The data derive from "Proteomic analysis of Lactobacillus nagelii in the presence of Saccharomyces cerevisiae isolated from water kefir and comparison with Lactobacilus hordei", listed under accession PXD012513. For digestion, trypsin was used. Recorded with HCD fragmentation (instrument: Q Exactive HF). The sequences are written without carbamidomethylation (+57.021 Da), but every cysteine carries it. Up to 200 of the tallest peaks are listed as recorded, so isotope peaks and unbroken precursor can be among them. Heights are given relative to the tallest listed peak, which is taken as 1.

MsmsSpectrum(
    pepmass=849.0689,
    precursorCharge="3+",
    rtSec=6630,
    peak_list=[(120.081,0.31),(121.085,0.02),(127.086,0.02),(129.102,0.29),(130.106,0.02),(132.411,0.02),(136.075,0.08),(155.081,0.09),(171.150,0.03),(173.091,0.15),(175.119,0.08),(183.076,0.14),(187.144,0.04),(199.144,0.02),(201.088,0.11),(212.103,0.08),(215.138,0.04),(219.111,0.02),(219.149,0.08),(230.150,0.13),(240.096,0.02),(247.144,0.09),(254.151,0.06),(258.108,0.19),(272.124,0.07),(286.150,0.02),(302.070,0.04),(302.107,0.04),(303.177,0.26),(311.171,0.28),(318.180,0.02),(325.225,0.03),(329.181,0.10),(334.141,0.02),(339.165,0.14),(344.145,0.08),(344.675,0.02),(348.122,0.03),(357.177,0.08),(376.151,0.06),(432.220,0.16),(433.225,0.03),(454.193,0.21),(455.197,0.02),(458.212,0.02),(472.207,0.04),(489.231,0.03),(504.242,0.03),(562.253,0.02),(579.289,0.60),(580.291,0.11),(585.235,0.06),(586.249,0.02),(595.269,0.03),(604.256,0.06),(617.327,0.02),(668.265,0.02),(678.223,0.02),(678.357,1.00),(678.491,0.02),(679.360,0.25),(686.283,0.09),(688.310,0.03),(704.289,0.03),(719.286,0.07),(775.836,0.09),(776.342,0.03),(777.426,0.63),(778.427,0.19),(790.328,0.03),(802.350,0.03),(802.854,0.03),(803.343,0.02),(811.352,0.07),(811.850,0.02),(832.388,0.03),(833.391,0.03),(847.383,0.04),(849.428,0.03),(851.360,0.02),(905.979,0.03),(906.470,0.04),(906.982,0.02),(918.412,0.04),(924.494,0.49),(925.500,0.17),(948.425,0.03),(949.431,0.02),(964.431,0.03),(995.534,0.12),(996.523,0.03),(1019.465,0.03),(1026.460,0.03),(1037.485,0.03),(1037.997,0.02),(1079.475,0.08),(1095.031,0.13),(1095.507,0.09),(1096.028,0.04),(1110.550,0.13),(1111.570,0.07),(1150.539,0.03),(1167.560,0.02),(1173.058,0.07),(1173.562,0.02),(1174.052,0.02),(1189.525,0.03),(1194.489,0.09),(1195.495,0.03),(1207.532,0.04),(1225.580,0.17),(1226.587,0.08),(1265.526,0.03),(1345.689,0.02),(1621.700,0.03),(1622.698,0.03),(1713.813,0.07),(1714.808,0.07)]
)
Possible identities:
- EAGVDMTKPDYLDDAFVVFEQR | 99%
Calculated mass: 2544.1843 Da
Error: +0.2 ppm
Explained intensity: 76%
Protein: Oligopeptidase F (BSQ49_03275, A0A3Q8C8Z4)
Protein's organism: Liquorilactobacillus hordei
Observed mass: 2544.185 Da
Order not shown by the fragments: E1-A2, M6-T7, P9-Y11
Peak annotations:
  175.12 y1
  303.18 y2
  432.22 y3
  579.29 y4
  678.36 y5
  777.43 y6
  924.49 y7
  995.53 y8
  1110.55 y9
  1225.58 y10
  1713.81 y14
  1173.06 y20 2+
  201.09 b2
  258.11 b3
  357.18 b4
  472.21 b5
  704.29 b7
  832.39 b8
  1207.53 b11
  775.84 b14 2+
  1621.70 b15
  811.35 b15 2+
  286.15 y2-NH3
  183.08 b2-H2O
  240.10 b3-H2O
  339.17 b4-H2O
  454.19 b5-H2O
  585.24 b6-H2O
  686.28 b7-H2O
  1026.46 b10-H2O
  1189.53 b11-H2O
  595.27 b11-H2O 2+
  802.35 b15-H2O 2+
  173.09 a2
  329.18 a4
  171.15 internal VV-CO
  199.14 internal VV
  219.11 internal AF
  219.15 internal FV-CO
  230.15 internal TK
  247.14 internal FV
  272.12 internal GVD
  318.18 internal AFV
  334.14 internal DAF
  344.15 internal LDD
  348.12 internal DMT
  376.15 internal PDY
  489.23 internal PDYL
  504.24 internal KPDY
  719.29 internal PDYLDD
  120.08 F immonium
  136.08 Y immonium
  121.09 F immonium 13C
  433.23 y3 13C
  455.20 b5-H2O 13C
  580.29 y4 13C
  679.36 y5 13C
  776.34 b14 2+ 13C
  778.43 y6 13C
  802.85 b15-H2O 2+ 13C
  811.85 b15 2+ 13C
  925.50 y7 13C
  1173.56 y20 2+ 13C
  1226.59 y10 13C
  1622.70 b15 13C
  1714.81 y14 13C